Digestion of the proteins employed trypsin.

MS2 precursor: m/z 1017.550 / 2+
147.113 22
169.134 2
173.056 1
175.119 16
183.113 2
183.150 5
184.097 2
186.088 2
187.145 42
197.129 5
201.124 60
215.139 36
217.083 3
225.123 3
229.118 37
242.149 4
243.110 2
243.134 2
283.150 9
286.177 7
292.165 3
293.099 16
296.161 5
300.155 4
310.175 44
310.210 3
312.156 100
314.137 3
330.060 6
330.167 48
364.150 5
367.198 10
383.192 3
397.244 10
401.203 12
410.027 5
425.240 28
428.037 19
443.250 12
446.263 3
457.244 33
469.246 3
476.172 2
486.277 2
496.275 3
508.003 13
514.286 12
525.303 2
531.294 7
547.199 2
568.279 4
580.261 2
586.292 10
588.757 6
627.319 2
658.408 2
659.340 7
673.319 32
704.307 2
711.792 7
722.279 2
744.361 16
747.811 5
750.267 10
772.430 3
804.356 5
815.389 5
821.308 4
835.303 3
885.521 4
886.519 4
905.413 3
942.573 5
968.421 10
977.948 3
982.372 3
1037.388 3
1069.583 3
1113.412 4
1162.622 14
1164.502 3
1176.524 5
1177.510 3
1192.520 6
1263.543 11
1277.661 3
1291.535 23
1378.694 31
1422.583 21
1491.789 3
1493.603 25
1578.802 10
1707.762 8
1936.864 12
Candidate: TILQSITDNYLLQNIER
Confidence: confident
Modified residues: none | Backbone bonds with an ion: 11 of 16 | Order not fixed by the main ion series: T1-I2, L3-Q4, N9-Y10, N14-E16
Fragment annotation: 187.145: a2, 215.139: b2, 1378.694: y11, 175.119: y1, 1162.622: y9, 1578.802: y13, 531.294: y4, 659.340: y5, 197.129: b2-H2O, 886.519: y7+i, 885.521: y7, 310.210: b3-H2O, 1491.789: y12, 1277.661: y10, 772.430: y6, 525.303: b5-H2O